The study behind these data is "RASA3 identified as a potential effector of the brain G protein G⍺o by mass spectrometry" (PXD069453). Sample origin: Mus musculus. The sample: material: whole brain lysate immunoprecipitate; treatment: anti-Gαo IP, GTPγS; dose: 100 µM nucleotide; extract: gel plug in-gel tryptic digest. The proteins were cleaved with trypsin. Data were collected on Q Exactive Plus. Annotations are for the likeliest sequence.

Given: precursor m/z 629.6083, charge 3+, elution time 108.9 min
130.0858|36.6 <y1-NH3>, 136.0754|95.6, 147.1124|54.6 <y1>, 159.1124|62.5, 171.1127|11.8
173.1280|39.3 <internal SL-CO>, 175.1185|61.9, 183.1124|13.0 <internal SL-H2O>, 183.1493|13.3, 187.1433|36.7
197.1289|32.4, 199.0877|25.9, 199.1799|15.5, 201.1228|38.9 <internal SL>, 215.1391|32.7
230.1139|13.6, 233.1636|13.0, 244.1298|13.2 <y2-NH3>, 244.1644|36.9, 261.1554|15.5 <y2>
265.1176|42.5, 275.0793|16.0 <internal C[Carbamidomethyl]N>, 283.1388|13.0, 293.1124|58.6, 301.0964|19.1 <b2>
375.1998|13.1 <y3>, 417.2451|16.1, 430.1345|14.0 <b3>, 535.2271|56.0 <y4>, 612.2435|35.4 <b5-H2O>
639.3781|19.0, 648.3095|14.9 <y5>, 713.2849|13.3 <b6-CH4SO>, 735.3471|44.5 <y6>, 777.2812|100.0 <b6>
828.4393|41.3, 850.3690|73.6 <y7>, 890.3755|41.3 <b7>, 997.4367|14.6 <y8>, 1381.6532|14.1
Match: M[Dioxidation]HESLM[Oxidation]LFDSIC[Carbamidomethyl]NNK
How sure: 90%
Modified residues: dioxidation on M1, oxidation on M6 and carbamidomethylation on C12 | Matched intensity: 50% | Bonds covered: 11 of 14 | Protein: Guanine nucleotide-binding protein G(o) subunit alpha (Gnao1, P18872)